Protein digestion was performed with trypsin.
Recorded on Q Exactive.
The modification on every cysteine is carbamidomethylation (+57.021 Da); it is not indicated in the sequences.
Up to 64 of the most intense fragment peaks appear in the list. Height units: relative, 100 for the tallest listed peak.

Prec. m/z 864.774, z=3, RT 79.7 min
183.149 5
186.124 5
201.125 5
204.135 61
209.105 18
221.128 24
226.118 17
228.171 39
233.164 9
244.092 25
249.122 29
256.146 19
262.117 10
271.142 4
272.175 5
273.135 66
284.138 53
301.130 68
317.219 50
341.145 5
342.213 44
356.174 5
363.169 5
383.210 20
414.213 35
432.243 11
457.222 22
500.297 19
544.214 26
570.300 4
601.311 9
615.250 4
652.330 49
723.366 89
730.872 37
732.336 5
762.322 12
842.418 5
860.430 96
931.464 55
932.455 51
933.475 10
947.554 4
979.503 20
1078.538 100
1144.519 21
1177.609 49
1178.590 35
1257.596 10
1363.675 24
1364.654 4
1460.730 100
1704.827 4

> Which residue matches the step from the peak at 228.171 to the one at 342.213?
The spacing of 114.042 matches asparagine (N), whose residue mass is 114.043.

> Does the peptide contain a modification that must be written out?
None to report.

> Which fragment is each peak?
1460.730 = y13, 1078.538 = y10, 860.430 = y8, 723.366 = y7, 301.130 = int NW, 273.135 = int NW-CO, 204.135 = y2, 931.464 = y9, 284.138 = int PW, 317.219 = y3, 652.330 = y6, 1177.609 = y11, 342.213 = b3, 228.171 = b2, 730.872 = y13^2, 414.213 = int NWI, 249.122 = int TF, 244.092 = int NE, 1363.675 = y12, 221.128 = int TF-CO, 383.210 = int PWV, 256.146 = int PW-CO, 209.105 = int AH, 432.243 = y4, 262.117 = int FN, 601.311 = int PWVFA, 341.145 = int NEP, 842.418 = y8-H2O, 363.169 = int TFN, 186.124 = y2-H2O, 356.174 = int FAH

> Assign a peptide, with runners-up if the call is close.
VKNWITFNEPWVFAHAGYDLGK
How sure: firm

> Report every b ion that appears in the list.
b2 and b3.